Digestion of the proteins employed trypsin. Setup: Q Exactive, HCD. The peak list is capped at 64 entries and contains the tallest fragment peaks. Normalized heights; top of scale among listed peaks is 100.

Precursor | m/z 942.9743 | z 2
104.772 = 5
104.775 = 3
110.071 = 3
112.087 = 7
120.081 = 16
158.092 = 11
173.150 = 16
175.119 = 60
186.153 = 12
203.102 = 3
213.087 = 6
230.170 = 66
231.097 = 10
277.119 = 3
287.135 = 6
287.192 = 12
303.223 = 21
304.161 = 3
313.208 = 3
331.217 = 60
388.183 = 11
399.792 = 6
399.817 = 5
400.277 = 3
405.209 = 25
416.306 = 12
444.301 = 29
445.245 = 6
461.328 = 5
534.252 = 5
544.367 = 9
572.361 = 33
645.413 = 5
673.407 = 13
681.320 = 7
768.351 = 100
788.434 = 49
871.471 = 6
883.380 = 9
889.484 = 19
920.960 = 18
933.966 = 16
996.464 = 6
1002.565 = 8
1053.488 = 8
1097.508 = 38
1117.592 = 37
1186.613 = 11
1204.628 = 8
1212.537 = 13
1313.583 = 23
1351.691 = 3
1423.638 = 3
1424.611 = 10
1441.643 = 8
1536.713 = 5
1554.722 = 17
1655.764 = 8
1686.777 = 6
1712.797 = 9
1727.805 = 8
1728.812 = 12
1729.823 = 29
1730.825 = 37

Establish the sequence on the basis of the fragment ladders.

Neutral mass 1883.934 Da (precursor m/z 942.9743, 2+).

y series | from C-terminus | start H2O + H+ (19.018):
y1 175.119: +156.101 = R
y2 304.161: +129.042 = E
y3 405.209: +101.048 = T
y4 534.252: +129.043 = E
y5 681.320: +147.068 = F
y6 768.351: +87.031 = S
y7 883.380: +115.029 = D
y8 996.464: +113.084 = L/I
y9 1097.508: +101.044 = T
y10 1212.537: +115.029 = D
y11 1313.583: +101.046 = T
y12 1441.643: +128.060 = Q
y13 1554.722: +113.079 = L/I
What remains between the final y ion and the whole peptide (MH+)? 330.22 = T with the terminal +229.16

The b series is read from the N-terminus and starts from a proton (1.007):
b1 331.217: +330.210 = T with the terminal +229.16
b2 444.301: +113.084 = L/I
b3 572.361: +128.060 = Q
b4 673.407: +101.046 = T
b5 788.434: +115.027 = D
b6 889.484: +101.050 = T
b7 1002.565: +113.081 = L/I
b8 1117.592: +115.027 = D
b9 1204.628: +87.036 = S
b10 1351.691: +147.063 = F

The peptide that matches is (+229.16)-TLQTDTIDSFETER, with a calculated mass of 1883.932 Da. The steps do not tell L from I, so the letters chosen there are not shown by the ladders.

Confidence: very high, 99%
Annotated peaks:
mz,ion
175.119,y1
304.161,y2
405.209,y3
534.252,y4
681.320,y5
768.351,y6
883.380,y7
996.464,y8
1097.508,y9
1212.537,y10
1313.583,y11
1441.643,y12
1554.722,y13
331.217,b1
444.301,b2
572.361,b3
673.407,b4
788.434,b5
889.484,b6
1002.565,b7
1117.592,b8
1204.628,b9
1351.691,b10
158.092,y1-NH3
287.135,y2-NH3
388.183,y3-NH3
1423.638,y12-H2O
1424.611,y12-NH3
1536.713,y13-H2O
871.471,b6-H2O
1186.613,b9-H2O
303.223,a1
416.306,a2
544.367,a3
645.413,a4
933.966,precursor-H2O^2
203.102,int ET-CO
213.087,int ET-H2O
231.097,int ET
277.119,int FE
112.087,Imm-R-NH3
120.081,Imm-F
230.170,whole tag